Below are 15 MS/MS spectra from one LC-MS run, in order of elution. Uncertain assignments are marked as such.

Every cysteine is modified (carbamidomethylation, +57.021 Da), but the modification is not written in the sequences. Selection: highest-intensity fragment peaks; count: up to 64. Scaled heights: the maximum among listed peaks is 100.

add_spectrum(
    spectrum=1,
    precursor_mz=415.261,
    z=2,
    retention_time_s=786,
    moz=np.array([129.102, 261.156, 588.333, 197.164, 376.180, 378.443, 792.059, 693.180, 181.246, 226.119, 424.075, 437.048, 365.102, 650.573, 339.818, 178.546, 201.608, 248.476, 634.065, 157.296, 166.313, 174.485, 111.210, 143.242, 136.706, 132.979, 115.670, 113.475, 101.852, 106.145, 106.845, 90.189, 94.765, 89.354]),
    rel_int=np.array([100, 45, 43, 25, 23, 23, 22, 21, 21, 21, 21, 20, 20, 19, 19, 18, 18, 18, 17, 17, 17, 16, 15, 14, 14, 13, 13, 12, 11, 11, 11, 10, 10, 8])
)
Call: KIIVDNK
How sure: highly likely
Theoretical neutral mass: 828.5069 Da | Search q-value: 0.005
Marked peaks: y(1)-H2O at 129.10, y(2) at 261.16, y(3) at 376.18, y(5) at 588.33

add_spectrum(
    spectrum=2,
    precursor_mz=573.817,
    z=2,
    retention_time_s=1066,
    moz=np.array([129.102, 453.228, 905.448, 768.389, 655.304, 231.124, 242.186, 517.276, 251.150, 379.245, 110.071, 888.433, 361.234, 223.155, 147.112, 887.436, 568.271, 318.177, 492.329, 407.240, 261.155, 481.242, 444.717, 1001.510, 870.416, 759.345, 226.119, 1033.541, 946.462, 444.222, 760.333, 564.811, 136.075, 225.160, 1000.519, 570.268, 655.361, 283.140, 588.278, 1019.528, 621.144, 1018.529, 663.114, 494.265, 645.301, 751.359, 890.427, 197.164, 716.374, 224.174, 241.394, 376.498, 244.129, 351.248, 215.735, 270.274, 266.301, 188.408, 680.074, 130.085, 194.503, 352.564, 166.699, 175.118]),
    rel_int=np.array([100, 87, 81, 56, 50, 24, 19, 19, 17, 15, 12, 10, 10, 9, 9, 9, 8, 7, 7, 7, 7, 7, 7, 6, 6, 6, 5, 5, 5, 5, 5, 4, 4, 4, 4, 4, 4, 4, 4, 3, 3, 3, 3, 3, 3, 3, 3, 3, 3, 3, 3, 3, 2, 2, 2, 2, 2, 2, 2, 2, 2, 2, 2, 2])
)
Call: IKHLSSYGNK
How sure: almost certain
Theoretical neutral mass: 1145.6193 Da | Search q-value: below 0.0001
Marked peaks: imm H at 110.07, y(1)-H2O at 129.10, y(1)-NH3 at 130.09, imm Y at 136.08, y(1) at 147.11, int. HL-CO at 223.16, b(2)-H2O at 224.17, b(2)-NH3 at 225.16, b(2) at 242.19, y(2)-NH3 at 244.13, int. HL at 251.15, y(2) at 261.16, y(3) at 318.18, a(3) at 351.25, b(3)-H2O at 361.23, b(3) at 379.25, y(8)-H2O²⁺ at 444.22, y(8)-NH3²⁺ at 444.72, y(8)²⁺ at 453.23, y(4) at 481.24, b(4) at 492.33, y(9)²⁺ at 517.28, parent-H2O²⁺ at 564.81, y(5) at 568.27, y(6) at 655.30, y(7)-NH3 at 751.36, y(7) at 768.39, y(8)-H2O at 887.44, y(8) at 905.45, b(9) at 1000.52, y(9) at 1033.54

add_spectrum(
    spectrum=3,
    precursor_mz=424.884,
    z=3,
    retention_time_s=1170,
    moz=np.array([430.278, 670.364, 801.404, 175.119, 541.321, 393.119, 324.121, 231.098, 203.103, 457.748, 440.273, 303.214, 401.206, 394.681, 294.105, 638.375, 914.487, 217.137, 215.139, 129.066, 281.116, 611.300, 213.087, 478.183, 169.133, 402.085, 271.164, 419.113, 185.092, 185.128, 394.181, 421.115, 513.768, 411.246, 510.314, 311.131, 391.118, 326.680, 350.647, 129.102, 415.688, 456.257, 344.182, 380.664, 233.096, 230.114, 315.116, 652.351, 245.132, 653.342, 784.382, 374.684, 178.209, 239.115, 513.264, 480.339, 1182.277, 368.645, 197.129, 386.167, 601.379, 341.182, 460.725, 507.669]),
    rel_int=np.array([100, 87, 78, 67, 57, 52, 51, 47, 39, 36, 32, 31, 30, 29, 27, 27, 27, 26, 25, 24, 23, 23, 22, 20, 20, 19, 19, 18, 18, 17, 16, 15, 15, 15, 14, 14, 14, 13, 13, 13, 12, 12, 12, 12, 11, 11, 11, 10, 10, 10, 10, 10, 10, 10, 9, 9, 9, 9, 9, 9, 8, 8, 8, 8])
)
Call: GATELMETHKR
How sure: almost certain
Theoretical neutral mass: 1271.6292 Da | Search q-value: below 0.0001
Marked peaks: b(2) at 129.07, y(1) at 175.12, b(3) at 230.11, y(4)²⁺ at 271.16, y(2) at 303.21, y(5)-H2O²⁺ at 326.68, int. TEL at 344.18, y(6)²⁺ at 401.21, y(3) at 440.27, y(7)²⁺ at 457.75, y(8)-H2O²⁺ at 513.26, y(4) at 541.32, y(5)-H2O at 652.35, y(5)-NH3 at 653.34, y(5) at 670.36, y(6)-NH3 at 784.38, y(6) at 801.40, y(7) at 914.49

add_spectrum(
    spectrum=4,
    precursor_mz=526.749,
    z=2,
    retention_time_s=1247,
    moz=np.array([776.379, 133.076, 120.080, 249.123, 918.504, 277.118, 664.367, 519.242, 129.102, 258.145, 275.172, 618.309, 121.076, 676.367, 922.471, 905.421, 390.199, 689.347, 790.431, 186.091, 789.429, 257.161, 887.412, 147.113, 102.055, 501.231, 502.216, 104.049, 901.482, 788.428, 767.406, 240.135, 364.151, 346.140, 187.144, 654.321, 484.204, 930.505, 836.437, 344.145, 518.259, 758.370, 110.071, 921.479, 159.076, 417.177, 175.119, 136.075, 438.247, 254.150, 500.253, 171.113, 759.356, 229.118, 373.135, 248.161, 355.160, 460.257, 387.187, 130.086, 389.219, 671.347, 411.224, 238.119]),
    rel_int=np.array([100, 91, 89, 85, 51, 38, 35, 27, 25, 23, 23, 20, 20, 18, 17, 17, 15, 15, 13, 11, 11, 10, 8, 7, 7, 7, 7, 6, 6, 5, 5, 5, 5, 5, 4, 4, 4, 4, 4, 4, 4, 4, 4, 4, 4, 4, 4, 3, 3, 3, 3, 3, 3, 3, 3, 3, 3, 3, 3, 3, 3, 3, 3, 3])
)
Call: FESAVEDQK
How sure: almost certain
Theoretical neutral mass: 1051.4822 Da | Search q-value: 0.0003
Marked peaks: imm E at 102.06, imm F at 120.08, y(1)-H2O at 129.10, y(1)-NH3 at 130.09, y(1) at 147.11, int. SA at 159.08, int. AV at 171.11, int. VE at 229.12, a(2) at 249.12, y(2)-H2O at 257.16, y(2)-NH3 at 258.15, y(2) at 275.17, b(2) at 277.12, int. VED at 344.15, b(3)-H2O at 346.14, b(3) at 364.15, int. EDQ at 373.14, int. ESAV at 387.19, y(3) at 390.20, b(4)-H2O at 417.18, y(4)-H2O at 501.23, y(4)-NH3 at 502.22, y(4) at 519.24, y(5) at 618.31, y(6) at 689.35, y(7)-H2O at 758.37, y(7)-NH3 at 759.36, y(7) at 776.38, y(8)-H2O at 887.41, y(8) at 905.42

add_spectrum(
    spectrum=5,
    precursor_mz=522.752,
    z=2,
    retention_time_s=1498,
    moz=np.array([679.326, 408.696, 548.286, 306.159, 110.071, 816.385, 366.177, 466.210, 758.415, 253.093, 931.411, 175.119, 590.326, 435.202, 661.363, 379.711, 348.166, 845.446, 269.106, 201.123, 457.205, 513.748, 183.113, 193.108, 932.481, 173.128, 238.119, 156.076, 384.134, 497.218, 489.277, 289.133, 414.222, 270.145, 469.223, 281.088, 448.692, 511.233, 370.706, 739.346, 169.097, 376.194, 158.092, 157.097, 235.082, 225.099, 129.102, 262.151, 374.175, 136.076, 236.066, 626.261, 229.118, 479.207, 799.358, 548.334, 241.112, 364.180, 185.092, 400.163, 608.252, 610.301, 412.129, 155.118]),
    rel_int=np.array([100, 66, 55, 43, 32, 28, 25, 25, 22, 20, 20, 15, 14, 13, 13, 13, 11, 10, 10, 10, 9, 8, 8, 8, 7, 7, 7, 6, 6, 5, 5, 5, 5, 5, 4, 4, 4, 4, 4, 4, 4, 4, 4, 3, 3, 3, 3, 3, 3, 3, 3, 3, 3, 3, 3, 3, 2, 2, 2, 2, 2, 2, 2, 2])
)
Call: IDHMLEMR
How sure: almost certain
Theoretical neutral mass: 1043.4892 Da | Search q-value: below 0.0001
Marked peaks: imm H at 110.07, y(1)-NH3 at 158.09, y(1) at 175.12, a(2) at 201.12, int. DH-CO at 225.10, b(2) at 229.12, int. HM-CO at 241.11, int. DH at 253.09, int. HM at 269.11, y(2)-NH3 at 289.13, y(2) at 306.16, b(3)-H2O at 348.17, b(3) at 366.18, int. MLE at 374.18, int. DHM at 384.13, y(6)²⁺ at 408.70, y(3) at 435.20, y(7)-H2O²⁺ at 457.21, y(7)²⁺ at 466.21, a(4) at 469.22, b(4)-H2O at 479.21, b(4) at 497.22, int. HMLE at 511.23, parent-H2O²⁺ at 513.75, y(4) at 548.29, b(5) at 610.30, y(5) at 679.33, b(6) at 739.35, y(6)-NH3 at 799.36, y(6) at 816.39, y(7) at 931.41
Looks chimeric with: LSSPATLNSR, 2+, precursor 523.28. Ions: y(2) at 262.15, y(3) at 376.19, y(4) at 489.28, y(5) at 590.33, y(6) at 661.36, y(7) at 758.42, y(8) at 845.45, y(9) at 932.48

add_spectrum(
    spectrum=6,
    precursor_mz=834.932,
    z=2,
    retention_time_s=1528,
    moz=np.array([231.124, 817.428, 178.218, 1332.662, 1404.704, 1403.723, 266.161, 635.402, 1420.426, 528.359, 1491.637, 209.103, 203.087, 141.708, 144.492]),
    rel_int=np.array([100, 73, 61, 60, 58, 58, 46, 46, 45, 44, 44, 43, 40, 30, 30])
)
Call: KHATGSVVTEFYTTK
How sure: about even
Marked peaks: b(2) at 266.16, y(12) at 1332.66, y(13) at 1403.72, b(13)-NH3 at 1404.70

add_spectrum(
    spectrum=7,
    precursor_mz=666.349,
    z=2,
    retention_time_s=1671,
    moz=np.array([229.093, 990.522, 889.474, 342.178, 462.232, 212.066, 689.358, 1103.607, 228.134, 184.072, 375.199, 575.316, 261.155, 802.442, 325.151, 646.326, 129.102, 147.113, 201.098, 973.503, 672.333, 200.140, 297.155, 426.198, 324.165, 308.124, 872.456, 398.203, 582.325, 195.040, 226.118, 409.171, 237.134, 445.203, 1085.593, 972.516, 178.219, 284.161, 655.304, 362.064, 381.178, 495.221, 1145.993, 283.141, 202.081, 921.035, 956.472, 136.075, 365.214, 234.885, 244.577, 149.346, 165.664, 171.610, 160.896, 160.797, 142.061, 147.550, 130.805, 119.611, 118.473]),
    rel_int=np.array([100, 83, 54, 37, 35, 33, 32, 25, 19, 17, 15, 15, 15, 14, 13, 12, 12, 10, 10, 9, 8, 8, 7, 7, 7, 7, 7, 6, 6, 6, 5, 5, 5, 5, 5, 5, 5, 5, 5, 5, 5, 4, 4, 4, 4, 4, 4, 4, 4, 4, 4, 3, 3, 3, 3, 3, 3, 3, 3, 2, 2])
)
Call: NNLTSLNLSNNK
How sure: almost certain
Theoretical neutral mass: 1330.6841 Da | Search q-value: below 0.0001
Marked peaks: y(1)-H2O at 129.10, y(1) at 147.11, int. SN-H2O at 184.07, int. NL-CO at 200.14, a(2) at 201.10, int. SN at 202.08, b(2)-NH3 at 212.07, int. NL at 228.13, b(2) at 229.09, y(2) at 261.16, b(3)-H2O at 324.17, b(3)-NH3 at 325.15, b(3) at 342.18, y(3) at 375.20, b(4)-NH3 at 426.20, y(4)-NH3 at 445.20, y(4) at 462.23, y(5) at 575.32, y(6)-NH3 at 672.33, y(6) at 689.36, y(7) at 802.44, y(8) at 889.47, y(9)-H2O at 972.52, y(9)-NH3 at 973.50, y(9) at 990.52, y(10)-H2O at 1085.59, y(10) at 1103.61

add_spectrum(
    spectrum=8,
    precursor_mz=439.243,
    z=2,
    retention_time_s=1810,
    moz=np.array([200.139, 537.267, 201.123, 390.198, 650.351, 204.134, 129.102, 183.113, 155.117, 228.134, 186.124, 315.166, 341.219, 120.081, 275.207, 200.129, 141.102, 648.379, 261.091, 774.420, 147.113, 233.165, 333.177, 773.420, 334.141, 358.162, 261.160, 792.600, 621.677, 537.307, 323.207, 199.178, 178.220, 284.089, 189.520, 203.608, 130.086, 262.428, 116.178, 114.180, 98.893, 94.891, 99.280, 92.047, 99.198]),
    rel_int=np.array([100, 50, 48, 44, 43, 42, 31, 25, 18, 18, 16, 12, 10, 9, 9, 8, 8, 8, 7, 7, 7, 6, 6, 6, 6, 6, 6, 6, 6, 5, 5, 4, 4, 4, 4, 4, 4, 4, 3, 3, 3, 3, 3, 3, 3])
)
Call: NLLFGEGK
How sure: almost certain
Theoretical neutral mass: 876.4705 Da | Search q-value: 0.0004
Marked peaks: imm F at 120.08, y(1)-H2O at 129.10, y(1)-NH3 at 130.09, y(1) at 147.11, y(2)-H2O at 186.12, a(2) at 200.14, y(2) at 204.13, b(2) at 228.13, int. LF-CO at 233.17, int. LF at 261.16, y(3)-H2O at 315.17, b(3)-H2O at 323.21, y(3) at 333.18, int. FGE at 334.14, b(3) at 341.22, y(4) at 390.20, y(5) at 537.27, y(6) at 650.35

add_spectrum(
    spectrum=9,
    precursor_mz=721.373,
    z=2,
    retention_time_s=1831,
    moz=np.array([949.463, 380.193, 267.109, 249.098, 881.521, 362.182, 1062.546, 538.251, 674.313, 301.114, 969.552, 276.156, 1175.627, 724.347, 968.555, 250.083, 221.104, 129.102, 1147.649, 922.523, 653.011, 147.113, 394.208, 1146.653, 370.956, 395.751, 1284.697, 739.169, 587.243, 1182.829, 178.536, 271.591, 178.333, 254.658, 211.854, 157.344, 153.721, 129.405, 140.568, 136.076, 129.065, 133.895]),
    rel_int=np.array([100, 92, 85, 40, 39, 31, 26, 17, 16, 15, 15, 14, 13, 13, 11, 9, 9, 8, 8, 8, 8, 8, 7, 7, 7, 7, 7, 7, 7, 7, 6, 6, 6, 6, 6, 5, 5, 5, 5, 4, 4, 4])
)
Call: EHIIPQSVFDEK
How sure: almost certain
Theoretical neutral mass: 1440.7249 Da | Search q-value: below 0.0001
Marked peaks: y(1)-H2O at 129.10, y(1) at 147.11, b(2)-H2O at 249.10, b(2) at 267.11, y(2) at 276.16, b(3)-H2O at 362.18, b(3) at 380.19, b(7)-H2O²⁺ at 394.21, y(4) at 538.25, int. PQSVFD at 674.31, y(6) at 724.35, y(8) at 949.46, y(9) at 1062.55, y(10) at 1175.63

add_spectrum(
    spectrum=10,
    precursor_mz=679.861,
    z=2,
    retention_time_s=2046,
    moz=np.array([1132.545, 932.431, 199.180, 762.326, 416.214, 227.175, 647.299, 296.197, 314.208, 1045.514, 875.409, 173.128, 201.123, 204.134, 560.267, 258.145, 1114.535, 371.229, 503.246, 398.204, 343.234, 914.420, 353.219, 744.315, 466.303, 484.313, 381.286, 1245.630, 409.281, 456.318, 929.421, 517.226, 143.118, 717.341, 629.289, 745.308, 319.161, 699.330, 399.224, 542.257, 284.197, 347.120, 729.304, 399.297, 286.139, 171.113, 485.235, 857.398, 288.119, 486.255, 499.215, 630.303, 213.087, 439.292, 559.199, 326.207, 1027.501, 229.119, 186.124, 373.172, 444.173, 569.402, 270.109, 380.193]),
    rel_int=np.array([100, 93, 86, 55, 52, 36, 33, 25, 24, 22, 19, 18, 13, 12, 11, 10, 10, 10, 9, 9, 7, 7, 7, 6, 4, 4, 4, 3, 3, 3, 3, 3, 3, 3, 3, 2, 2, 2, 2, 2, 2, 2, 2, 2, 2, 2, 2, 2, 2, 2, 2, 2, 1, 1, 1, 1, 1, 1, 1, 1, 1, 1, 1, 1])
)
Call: LISLGIDSGSPDGK
How sure: almost certain
Theoretical neutral mass: 1357.7089 Da | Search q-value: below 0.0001
Marked peaks: int. LG-CO at 143.12, int. LG at 171.11, int. IS-CO at 173.13, y(2)-H2O at 186.12, a(2) at 199.18, int. IS at 201.12, y(2) at 204.13, int. PD at 213.09, b(2) at 227.18, int. ID at 229.12, int. SLG at 258.15, int. PDG at 270.11, int. LGI at 284.20, int. GID at 286.14, b(3)-H2O at 296.20, b(3) at 314.21, y(3) at 319.16, int. DSGS at 347.12, int. ISLG at 371.23, int. GIDS at 373.17, y(4)-H2O at 398.20, int. LGID at 399.22, b(4)-H2O at 409.28, y(4) at 416.21, a(5) at 456.32, b(5)-H2O at 466.30, b(5) at 484.31, y(5)-H2O at 485.24, y(5) at 503.25, y(6)-H2O at 542.26, y(6) at 560.27, y(7)-H2O at 629.29, y(7) at 647.30, y(8)-H2O at 744.32, y(8) at 762.33, y(9)-H2O at 857.40, y(9) at 875.41, y(10)-H2O at 914.42, y(10) at 932.43, y(11)-H2O at 1027.50, y(11) at 1045.51, y(12)-H2O at 1114.54, y(12) at 1132.55, y(13) at 1245.63

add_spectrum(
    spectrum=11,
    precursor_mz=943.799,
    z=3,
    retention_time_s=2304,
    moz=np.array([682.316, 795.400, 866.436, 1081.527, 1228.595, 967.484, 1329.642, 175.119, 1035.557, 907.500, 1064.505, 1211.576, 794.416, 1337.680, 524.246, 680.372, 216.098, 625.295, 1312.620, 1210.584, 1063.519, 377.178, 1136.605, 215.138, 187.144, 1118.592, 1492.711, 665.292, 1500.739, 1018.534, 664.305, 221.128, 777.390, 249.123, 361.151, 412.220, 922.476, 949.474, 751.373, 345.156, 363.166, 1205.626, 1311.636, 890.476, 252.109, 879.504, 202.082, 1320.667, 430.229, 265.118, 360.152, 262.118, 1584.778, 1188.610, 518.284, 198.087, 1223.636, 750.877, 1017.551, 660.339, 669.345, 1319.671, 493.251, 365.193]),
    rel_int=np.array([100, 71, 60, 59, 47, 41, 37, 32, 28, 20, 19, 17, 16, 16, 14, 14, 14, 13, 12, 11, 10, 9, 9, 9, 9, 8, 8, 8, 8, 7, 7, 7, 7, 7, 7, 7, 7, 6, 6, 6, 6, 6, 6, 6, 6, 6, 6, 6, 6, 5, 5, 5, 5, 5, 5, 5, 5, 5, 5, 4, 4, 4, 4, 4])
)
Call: LTNTLHNLQTSNYTFNTAIGTFSDR
How sure: almost certain
Theoretical neutral mass: 2828.3729 Da | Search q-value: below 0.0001
Marked peaks: y(1) at 175.12, a(2) at 187.14, int. TN-H2O at 198.09, int. SN at 202.08, b(2) at 215.14, int. TN at 216.10, int. TF-CO at 221.13, int. TF at 249.12, int. HN at 252.11, int. FN at 262.12, int. YT at 265.12, int. TFN-H2O at 345.16, y(3)-NH3 at 360.15, int. TFN at 363.17, int. LHN at 365.19, y(3) at 377.18, b(4)-H2O at 412.22, b(4) at 430.23, int. HNLQ at 493.25, b(9)²⁺ at 518.28, y(4) at 524.25, y(5) at 625.30, b(12)-H2O²⁺ at 660.34, y(6)-H2O at 664.31, y(6)-NH3 at 665.29, b(12)²⁺ at 669.35, b(6) at 680.37, y(6) at 682.32, b(13)²⁺ at 750.88, b(13)²⁺ 13C at 751.37, b(7)-NH3 at 777.39, b(7) at 794.42, y(7) at 795.40, y(8) at 866.44, a(8) at 879.50, b(8)-NH3 at 890.48, b(8) at 907.50, y(9)-H2O at 949.47, y(9) at 967.48, b(9)-H2O at 1017.55, b(9)-NH3 at 1018.53, b(9) at 1035.56, y(10)-H2O at 1063.52, y(10)-NH3 at 1064.51, y(10) at 1081.53, b(10)-H2O at 1118.59, b(10) at 1136.61, b(11)-H2O at 1205.63, y(11)-H2O at 1210.58, y(11)-NH3 at 1211.58, b(11) at 1223.64, y(11) at 1228.60, y(12)-H2O at 1311.64, y(12)-NH3 at 1312.62, b(12)-H2O at 1319.67, b(12)-H2O 13C at 1320.67, y(12) at 1329.64, b(12) at 1337.68, y(13) at 1492.71, b(13) at 1500.74, b(14)-NH3 at 1584.78

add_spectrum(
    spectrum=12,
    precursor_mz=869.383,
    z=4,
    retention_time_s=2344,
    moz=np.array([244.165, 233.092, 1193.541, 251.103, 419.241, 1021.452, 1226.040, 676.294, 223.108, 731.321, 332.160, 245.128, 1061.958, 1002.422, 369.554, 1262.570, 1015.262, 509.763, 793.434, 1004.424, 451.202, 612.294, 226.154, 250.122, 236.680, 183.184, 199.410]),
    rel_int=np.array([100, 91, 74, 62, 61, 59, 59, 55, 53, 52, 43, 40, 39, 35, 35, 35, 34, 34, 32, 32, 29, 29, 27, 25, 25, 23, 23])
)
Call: YSVPFFM[Oxidation]HPVSDM[Oxidation]RLDCLENCIDEENPK
How sure: about even
Marked peaks: a(2) at 223.11, y(2)-H2O at 226.15, b(2)-H2O at 233.09, y(2) at 244.17, b(2) at 251.10, b(3)-H2O at 332.16, int. PFFM[Oxidation]H at 676.29, y(6) at 731.32, y(8) at 1004.42

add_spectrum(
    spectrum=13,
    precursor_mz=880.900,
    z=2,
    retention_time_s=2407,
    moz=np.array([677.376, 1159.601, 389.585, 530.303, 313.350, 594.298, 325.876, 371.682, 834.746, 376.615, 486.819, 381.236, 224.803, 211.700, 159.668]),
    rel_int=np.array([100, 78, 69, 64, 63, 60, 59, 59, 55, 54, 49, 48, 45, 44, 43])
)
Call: DEAGNDMTHLFQINR
How sure: about even
Marked peaks: y(4) at 530.30, y(5) at 677.38, y(9) at 1159.60

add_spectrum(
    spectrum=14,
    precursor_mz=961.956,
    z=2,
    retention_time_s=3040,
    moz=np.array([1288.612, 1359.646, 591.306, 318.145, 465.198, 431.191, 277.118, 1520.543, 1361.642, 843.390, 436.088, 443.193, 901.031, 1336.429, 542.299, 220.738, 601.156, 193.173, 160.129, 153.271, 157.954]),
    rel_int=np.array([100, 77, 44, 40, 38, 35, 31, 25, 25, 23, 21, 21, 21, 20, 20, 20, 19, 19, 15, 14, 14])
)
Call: STFEVAGTSTVHDWVMR
How sure: highly likely
Theoretical neutral mass: 1921.8992 Da | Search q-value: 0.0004
Marked peaks: int. FE at 277.12, b(3)-H2O at 318.15, b(4) at 465.20, y(4) at 591.31, y(6) at 843.39, y(11) at 1288.61, y(12) at 1359.65

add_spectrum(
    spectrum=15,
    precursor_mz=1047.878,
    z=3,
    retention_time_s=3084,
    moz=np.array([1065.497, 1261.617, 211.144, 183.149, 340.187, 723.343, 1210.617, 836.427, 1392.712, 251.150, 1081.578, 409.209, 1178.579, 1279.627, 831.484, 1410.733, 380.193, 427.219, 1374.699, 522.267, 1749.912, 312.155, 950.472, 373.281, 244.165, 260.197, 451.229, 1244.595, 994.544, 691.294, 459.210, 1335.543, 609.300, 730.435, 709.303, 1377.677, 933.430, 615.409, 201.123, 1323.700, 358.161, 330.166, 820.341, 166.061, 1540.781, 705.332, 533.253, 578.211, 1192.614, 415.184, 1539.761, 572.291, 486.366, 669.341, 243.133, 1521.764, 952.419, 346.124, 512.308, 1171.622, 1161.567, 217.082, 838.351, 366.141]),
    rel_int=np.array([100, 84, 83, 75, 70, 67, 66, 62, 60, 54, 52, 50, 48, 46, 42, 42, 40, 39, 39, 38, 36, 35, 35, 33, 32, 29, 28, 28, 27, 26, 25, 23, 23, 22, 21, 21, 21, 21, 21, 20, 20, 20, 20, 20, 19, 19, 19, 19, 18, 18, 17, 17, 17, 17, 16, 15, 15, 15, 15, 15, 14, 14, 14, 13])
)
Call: IHEAASNLNDITLPLESIESYTDELIIK
How sure: almost certain
Theoretical neutral mass: 3140.6129 Da | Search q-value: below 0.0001
Marked peaks: int. LP-CO at 183.15, int. SI at 201.12, int. LP at 211.14, int. ES at 217.08, int. LE at 243.13, b(2) at 251.15, y(2) at 260.20, int. DIT-H2O at 312.16, int. DIT at 330.17, int. PLE at 340.19, int. TDE at 346.12, int. DEL at 358.16, y(3) at 373.28, b(3) at 380.19, int. PLES at 427.22, b(4) at 451.23, int. ESIE at 459.21, y(4) at 486.37, b(5) at 522.27, b(10)²⁺ at 533.25, b(6) at 609.30, y(5) at 615.41, int. PLESIE at 669.34, b(7)-H2O at 705.33, b(7) at 723.34, y(6) at 730.44, y(7) at 831.48, b(8) at 836.43, b(9) at 950.47, y(8) at 994.54, b(10) at 1065.50, y(9) at 1081.58, b(11) at 1178.58, y(10)-H2O at 1192.61, y(10) at 1210.62, b(12)-H2O at 1261.62, b(12) at 1279.63, y(11) at 1323.70, b(13)-H2O at 1374.70, b(13) at 1392.71, y(12) at 1410.73, y(13)-H2O at 1521.76, y(15) at 1749.91

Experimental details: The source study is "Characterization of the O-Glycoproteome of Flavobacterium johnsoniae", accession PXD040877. The sample material stems from Flavobacterium johnsoniae UW101. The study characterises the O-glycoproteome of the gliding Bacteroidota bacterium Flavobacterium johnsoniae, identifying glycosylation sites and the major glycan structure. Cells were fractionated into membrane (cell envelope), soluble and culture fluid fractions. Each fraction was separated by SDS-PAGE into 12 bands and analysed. The sample: strain: UW101; extract: SDS-PAGE gel bands, trypsin digest. Protease for the digest: trypsin. Instrument used: Orbitrap Fusion Lumos.